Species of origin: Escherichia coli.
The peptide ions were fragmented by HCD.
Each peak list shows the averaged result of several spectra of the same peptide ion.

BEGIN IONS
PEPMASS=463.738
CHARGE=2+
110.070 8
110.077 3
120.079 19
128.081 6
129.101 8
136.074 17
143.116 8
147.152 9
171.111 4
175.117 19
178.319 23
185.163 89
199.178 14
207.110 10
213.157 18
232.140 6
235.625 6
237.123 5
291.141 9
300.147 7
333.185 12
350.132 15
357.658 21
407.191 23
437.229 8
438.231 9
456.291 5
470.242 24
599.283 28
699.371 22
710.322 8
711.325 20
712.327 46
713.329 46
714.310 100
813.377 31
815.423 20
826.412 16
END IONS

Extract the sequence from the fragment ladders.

The neutral mass calculated from the precursor m/z 463.738 and charge 2+ is 925.461 Da.

Starting from water plus a proton (19.018), the y series reads from the C-terminus:
y1 175.117: +156.099 = R
y2 232.140: +57.023 = G
y3 333.185: +101.045 = T
y4 470.242: +137.057 = H
y5 599.283: +129.041 = E
y6 714.310: +115.027 = D
y7 813.377: +99.067 = V
MH+ minus the last y ion: 113.09 = L/I

We match the spectrum to IVDEHTGR, calculated mass 925.462 Da. The mass differences alone cannot distinguish L from I.

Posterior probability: 99%
Fragment assignments: 110.070 immonium H | 175.117 y1 | 185.163 a2 | 213.157 b2 | 232.140 y2 | 235.625 y4++ | 291.141 y5-H2O++ | 300.147 y5++ | 333.185 y3 | 357.658 y6++ | 407.191 y7++ | 470.242 y4 | 599.283 y5 | 714.310 y6 | 813.377 y7